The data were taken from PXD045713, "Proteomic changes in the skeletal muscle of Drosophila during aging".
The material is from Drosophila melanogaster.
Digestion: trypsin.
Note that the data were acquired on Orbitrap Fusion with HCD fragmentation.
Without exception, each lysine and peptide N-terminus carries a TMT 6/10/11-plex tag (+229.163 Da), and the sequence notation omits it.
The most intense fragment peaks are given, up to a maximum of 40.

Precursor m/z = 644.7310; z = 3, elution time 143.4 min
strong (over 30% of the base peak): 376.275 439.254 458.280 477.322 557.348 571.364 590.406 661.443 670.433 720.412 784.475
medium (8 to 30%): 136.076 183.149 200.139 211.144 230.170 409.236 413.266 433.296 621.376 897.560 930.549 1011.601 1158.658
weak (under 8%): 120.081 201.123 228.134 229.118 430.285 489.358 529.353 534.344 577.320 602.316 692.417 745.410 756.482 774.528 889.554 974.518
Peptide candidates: {"DLVYPLLDIALTK": 0.99}
Precursor mass error: -1.9 ppm
Intensity explained: 63%
Bond coverage: 10 of 12
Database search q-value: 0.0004
Organism: Drosophila melanogaster
Stretches of unproven order: D1-L2, P5-L6
Marked peaks:
720.412,b4
557.348,b3
477.322,y2
376.275,y1
458.280,b2
590.406,y3
661.443,y4
439.254,internal PLLD
1158.658,b8
230.170,tag ion
930.549,b6
211.144,internal PL
136.076,Imm-Y
183.149,internal PL-CO
692.417,a4
889.554,y6
229.118,internal LD
529.353,a3
774.528,y5
201.123,internal LD-CO
430.285,a2